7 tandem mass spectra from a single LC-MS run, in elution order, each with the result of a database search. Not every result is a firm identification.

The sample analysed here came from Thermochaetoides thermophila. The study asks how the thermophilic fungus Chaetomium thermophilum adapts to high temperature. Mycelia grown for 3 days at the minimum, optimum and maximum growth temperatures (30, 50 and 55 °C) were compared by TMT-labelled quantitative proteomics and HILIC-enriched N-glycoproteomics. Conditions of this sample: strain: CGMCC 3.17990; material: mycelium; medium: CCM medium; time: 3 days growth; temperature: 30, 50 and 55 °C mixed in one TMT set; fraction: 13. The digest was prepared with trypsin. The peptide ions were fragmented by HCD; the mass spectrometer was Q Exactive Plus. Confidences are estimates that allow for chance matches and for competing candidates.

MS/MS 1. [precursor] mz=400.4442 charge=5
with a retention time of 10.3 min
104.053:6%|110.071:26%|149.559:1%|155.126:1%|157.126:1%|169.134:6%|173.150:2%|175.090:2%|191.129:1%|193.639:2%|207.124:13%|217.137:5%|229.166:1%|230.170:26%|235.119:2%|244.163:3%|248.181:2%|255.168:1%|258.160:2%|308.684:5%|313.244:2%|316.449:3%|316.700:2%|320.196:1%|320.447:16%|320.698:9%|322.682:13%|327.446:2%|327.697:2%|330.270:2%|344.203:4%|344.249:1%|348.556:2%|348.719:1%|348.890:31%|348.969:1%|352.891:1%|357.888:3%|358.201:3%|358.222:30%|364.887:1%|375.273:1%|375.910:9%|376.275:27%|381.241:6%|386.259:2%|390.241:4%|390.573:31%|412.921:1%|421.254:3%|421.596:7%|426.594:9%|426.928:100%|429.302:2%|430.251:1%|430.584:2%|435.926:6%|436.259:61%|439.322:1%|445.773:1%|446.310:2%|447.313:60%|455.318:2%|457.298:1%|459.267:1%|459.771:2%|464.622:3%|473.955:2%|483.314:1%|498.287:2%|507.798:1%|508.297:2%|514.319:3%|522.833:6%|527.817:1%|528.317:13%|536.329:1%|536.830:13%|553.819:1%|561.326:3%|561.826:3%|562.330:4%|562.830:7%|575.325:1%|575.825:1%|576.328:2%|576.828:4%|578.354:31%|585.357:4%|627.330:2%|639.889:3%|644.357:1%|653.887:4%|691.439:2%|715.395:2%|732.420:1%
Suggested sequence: [+229.1629]-REEAK[+229.1629]PHIMAK[+229.1629] selected as M+1 (confidence 99%)
Fragment annotation:
ion	m/z
Imm-M	104.05
Imm-H	110.07
b1++	193.64
int(PH-CO)	207.12
intact tag	230.17
int(PH)	235.12
b2++	258.16
b3++	322.68
b4++	358.20
b5+++	358.22
y1+	376.28
b6+++	390.57
y2-H2O+	429.30
b7+++	436.26
y2+	447.31
int(K[+229.1629]P)	455.32
b8+++	473.96
b2-NH3+	498.29
b5-NH3++	528.32
b5++	536.83
y3-NH3+	561.33
y3-NH3+ isotope	562.33
y3+	578.35
b6++	585.36
b3-NH3+	627.33
b3+	644.36
b7++	653.89
y4+	691.44
b4+	715.40

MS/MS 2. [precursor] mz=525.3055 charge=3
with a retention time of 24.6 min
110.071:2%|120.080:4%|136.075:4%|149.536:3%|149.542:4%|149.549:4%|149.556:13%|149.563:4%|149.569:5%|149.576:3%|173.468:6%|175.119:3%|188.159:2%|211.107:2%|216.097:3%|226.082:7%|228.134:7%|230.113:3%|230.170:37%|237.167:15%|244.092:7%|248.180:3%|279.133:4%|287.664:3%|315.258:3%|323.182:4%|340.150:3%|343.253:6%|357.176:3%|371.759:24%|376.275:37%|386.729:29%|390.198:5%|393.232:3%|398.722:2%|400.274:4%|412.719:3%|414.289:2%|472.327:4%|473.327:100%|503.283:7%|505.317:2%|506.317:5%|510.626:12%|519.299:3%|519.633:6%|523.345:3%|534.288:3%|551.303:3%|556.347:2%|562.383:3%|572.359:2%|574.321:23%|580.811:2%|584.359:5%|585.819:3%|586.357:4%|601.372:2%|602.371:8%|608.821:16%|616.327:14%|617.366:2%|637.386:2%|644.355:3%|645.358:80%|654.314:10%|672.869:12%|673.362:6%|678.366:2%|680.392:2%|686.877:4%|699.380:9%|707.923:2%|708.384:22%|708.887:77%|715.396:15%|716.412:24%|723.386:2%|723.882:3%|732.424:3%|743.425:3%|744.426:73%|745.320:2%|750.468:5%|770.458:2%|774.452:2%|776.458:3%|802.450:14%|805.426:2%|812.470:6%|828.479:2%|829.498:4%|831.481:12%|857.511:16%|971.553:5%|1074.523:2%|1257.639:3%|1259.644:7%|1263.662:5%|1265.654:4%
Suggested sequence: [+229.1629]-C[+57.0215]LAAVLNEPK[+229.1629] selected as M+1 (confidence 90%)
Fragment annotation:
ion	m/z
int(NE-CO)	216.10
int(NE-H2O)	226.08
int(LN)	228.13
intact tag	230.17
y2++	237.17
int(NE)	244.09
int(LNE)	357.18
y1+	376.28
b1+	390.20
y2+	473.33
b2+	503.28
precursor-NH3+++	519.30
precursor-NH3+++ isotope	519.63
b3+	574.32
y3-H2O+	584.36
y3+	602.37
a4+	617.37
b4+	645.36
y4-NH3+	699.38
y4+	716.41
b5+	744.43
y5-NH3+	812.47
y5+	829.50
b6+	857.51
b7+	971.55

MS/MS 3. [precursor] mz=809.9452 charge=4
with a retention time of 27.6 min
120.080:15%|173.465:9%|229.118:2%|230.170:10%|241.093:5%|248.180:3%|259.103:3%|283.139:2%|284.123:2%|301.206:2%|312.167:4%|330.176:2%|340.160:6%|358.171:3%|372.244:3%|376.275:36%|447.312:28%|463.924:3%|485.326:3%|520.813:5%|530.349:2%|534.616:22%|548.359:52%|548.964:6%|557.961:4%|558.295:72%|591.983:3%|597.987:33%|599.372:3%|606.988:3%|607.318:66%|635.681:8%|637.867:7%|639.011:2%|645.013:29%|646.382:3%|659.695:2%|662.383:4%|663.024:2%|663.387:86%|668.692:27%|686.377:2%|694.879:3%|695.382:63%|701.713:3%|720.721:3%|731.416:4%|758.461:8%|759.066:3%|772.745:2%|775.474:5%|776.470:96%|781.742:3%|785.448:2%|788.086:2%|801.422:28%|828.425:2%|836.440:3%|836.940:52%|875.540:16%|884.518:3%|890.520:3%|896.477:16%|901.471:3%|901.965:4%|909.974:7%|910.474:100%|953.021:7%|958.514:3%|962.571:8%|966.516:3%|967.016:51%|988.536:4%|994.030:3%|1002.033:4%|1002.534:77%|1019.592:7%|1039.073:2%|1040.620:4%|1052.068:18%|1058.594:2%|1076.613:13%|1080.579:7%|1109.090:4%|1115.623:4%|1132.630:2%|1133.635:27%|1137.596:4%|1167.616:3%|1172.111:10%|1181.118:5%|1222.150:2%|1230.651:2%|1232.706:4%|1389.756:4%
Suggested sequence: [+229.1629]-AAINWVRPHDPDAFLAVGGGSVIDTAK[+229.1629] selected as M+1 (confidence 99%)
Fragment annotation:
ion	m/z
Imm-F	120.08
int(ID)	229.12
intact tag	230.17
int(GGGS)	259.10
int(PDA)	284.12
b1+	301.21
b2+	372.24
y1+	376.28
y2+	447.31
b10+++	463.92
b3+	485.33
b7++	520.81
y3-H2O+	530.35
b12+++	534.62
y3+	548.36
b13+++	558.30
b4+	599.37
b14+++	607.32
b9++	637.87
b15+++	645.01
y4+	663.39
b16+++	668.69
b10-H2O++	686.38
b10++	695.38
b17+++	701.71
b18+++	720.72
y5-H2O+	758.46
y5+	776.47
b5+	785.45
b12++	801.42
b13-NH3++	828.43
b13++	836.94
y6+	875.54
b6+	884.52
b14-H2O++	901.47
b14-NH3++	901.97
b14++	910.47
y7+	962.57
b15++	967.02
b16-NH3++	994.03
b16++	1002.53
y8+	1019.59
b7+	1040.62
b17++	1052.07
y9-H2O+	1058.59
y9+	1076.61
b18++	1080.58
b19++	1109.09
y10-H2O+	1115.62
y10+	1133.64
b20++	1137.60
y21-H2O++	1167.62
b21-H2O++	1172.11
b21++	1181.12
b22++	1230.65
y11+	1232.71
b10+	1389.76

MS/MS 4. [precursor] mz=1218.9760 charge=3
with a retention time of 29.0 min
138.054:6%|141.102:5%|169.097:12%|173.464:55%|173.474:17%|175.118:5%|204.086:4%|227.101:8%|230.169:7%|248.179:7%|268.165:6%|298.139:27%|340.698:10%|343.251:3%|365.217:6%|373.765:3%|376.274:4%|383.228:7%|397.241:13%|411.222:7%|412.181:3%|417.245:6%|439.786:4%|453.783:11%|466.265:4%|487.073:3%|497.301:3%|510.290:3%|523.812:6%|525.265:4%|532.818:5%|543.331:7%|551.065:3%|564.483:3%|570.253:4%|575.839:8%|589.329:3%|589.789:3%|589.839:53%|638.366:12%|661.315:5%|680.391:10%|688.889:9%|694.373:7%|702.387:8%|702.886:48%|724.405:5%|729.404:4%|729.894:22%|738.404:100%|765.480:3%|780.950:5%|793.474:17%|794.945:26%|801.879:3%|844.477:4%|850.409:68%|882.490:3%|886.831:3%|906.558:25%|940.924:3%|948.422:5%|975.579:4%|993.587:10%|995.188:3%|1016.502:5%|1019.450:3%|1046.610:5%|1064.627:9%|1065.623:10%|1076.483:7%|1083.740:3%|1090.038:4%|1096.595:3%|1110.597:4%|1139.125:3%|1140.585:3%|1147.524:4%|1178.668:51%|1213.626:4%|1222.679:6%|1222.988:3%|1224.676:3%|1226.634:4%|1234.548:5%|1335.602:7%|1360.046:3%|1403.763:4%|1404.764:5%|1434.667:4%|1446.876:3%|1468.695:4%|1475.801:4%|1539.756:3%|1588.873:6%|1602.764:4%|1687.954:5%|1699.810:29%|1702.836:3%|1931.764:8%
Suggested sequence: [+229.1629]-LAEHLISANPEAIVPAVPPAVTSAGAGTEEDELR selected as M+1 (confidence 99%)
Fragment annotation:
ion	m/z
int(PA-CO)	141.10
int(PA)	169.10
y1+	175.12
int(PE)	227.10
intact tag	230.17
int(VPA)	268.17
int(PEA)	298.14
b4++	340.70
b1+	343.25
int(PAVP)	365.22
b5++	397.24
int(PEAI)	411.22
int(ANPE)	412.18
y3+	417.25
b6++	453.78
int(PPAVT)	466.27
b7++	497.30
int(PEAIV)	510.29
b8-H2O++	523.81
b8++	532.82
b3+	543.33
b9++	589.84
b10++	638.37
y5+	661.32
b4+	680.39
b11-NH3++	694.37
b11++	702.89
b12-H2O++	729.40
b12-NH3++	729.89
b12++	738.40
a5+	765.48
b5+	793.47
b13++	794.95
y16++	801.88
b14++	844.48
y17++	850.41
b6+	906.56
y8+	948.42
b7-H2O+	975.58
b7+	993.59
y9+	1019.45
b8-H2O+	1046.61
b8+	1064.63
b8+ isotope	1065.62
y10+	1076.48
y11+	1147.52
b9+	1178.67
y12+	1234.55
y13+	1335.60
b11+	1404.76
y14+	1434.67
b12+	1475.80
b13+	1588.87
y16+	1602.76
b14+	1687.95
y17+	1699.81

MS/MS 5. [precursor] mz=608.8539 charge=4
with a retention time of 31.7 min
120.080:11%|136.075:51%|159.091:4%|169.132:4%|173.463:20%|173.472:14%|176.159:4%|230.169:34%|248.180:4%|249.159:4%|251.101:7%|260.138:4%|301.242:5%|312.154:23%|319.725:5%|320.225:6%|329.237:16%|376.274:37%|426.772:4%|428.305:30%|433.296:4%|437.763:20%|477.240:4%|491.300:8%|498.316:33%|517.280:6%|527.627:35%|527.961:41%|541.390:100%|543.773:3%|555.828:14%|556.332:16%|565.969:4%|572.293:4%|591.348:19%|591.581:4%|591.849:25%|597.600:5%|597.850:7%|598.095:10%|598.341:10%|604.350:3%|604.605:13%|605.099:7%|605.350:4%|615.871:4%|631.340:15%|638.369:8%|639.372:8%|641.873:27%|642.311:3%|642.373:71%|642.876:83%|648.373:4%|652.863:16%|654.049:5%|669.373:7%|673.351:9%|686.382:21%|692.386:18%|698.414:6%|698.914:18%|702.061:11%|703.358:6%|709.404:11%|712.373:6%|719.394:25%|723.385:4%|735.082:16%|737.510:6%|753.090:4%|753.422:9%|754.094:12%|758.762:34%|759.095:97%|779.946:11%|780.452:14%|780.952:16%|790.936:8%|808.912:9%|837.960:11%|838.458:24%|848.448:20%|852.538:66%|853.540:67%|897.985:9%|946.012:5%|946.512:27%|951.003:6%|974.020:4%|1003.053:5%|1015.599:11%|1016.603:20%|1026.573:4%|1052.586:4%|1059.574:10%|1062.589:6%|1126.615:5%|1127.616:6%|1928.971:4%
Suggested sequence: no reliable match

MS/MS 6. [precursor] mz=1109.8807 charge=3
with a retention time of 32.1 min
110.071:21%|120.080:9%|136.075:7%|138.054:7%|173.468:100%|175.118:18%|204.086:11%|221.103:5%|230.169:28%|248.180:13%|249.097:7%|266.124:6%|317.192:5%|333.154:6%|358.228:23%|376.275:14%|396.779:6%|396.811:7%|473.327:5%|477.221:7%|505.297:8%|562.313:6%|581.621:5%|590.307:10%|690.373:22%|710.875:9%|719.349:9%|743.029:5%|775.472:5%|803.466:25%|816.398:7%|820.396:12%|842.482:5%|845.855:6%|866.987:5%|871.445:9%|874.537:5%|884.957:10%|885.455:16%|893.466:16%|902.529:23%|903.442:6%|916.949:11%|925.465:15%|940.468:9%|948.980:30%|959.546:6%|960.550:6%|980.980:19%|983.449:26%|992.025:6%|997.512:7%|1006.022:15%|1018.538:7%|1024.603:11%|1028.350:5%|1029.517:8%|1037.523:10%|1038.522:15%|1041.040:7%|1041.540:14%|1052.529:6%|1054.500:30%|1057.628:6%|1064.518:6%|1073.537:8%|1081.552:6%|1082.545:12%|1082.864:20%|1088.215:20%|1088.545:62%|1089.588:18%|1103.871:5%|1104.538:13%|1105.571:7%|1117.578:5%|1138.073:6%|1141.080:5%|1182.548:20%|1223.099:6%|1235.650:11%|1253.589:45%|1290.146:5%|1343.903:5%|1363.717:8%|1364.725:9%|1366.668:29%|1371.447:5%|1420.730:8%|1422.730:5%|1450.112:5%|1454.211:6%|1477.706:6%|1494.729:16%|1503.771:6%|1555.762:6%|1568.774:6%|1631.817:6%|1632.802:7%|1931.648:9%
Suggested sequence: [+229.1629]-QFGQLVGEFQGM[+15.9949]QHQIAQAYTEIC[+57.0215]AAR selected as M+1 (confidence 99%)
Fragment annotation:
ion	m/z
Imm-H	110.07
Imm-F	120.08
Imm-Y	136.08
y1+	175.12
intact tag	230.17
y3+	317.19
int(FGQ)	333.15
b1+	358.23
y4+	477.22
b2+	505.30
b3+	562.31
y5+	590.31
b4+	690.37
y6+	719.35
b5+	803.47
y14++	816.40
y7+	820.40
a6+	874.54
b6+	902.53
b14++	916.95
b7+	959.55
b7+ isotope	960.55
b15++	980.98
y8+	983.45
b16++	1037.52
y9+	1054.50
b17-NH3++	1064.52
precursor-CH4SO+++	1088.22
precursor-CH4SO+++ isotope	1088.55
precursor-NH3+++	1103.87
y10+	1182.55
b9+	1235.65
y11+	1253.59
b10+	1363.72
b10+ isotope	1364.73
y12+	1366.67
b11+	1420.73
y13-NH3+	1477.71
y13+	1494.73
b12-CH4SO+	1503.77

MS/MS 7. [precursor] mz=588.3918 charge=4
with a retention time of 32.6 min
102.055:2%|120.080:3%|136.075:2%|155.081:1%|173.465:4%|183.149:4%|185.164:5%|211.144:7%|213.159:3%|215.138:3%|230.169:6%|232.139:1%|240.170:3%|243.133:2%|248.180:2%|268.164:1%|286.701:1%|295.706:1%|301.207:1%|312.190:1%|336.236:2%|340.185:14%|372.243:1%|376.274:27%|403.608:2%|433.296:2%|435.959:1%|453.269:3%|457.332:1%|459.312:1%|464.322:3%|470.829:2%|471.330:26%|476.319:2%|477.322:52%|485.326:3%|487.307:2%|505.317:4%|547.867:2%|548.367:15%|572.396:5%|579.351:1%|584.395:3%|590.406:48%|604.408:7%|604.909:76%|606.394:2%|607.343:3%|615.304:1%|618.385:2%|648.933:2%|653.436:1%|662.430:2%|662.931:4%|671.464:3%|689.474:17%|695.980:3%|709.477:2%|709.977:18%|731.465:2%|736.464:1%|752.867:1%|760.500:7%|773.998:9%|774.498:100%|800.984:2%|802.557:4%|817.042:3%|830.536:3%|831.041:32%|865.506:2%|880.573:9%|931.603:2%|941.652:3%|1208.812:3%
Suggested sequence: [+229.1629]-AALVK[+229.1629]PGIPLEIVLTK[+229.1629] selected as M+1 (confidence 99%)
Fragment annotation:
ion	m/z
Imm-E	102.06
int(PG)	155.08
int(IP-CO)	183.15
int(LV-CO)	185.16
int(IP)	211.14
int(LV)	213.16
int(LT)	215.14
intact tag	230.17
int(LE)	243.13
int(PGI)	268.16
y3-H2O++	286.70
y3++	295.71
b1+	301.21
y4-H2O++	336.24
int(PLE)	340.19
b2+	372.24
y1+	376.27
int(IPLE)	453.27
a3+	457.33
y2-H2O+	459.31
b5++	471.33
y2+	477.32
b3+	485.33
b7++	548.37
y3-H2O+	572.40
b4+	584.40
y3+	590.41
b8++	604.91
int(PGIPLE)	607.34
b9++	653.44
y4-H2O+	671.46
y4+	689.47
b10++	709.98
b11++	774.50
y5+	802.56
b12++	831.04
b13++	880.57
y6+	931.60
b5+	941.65
b8+	1208.81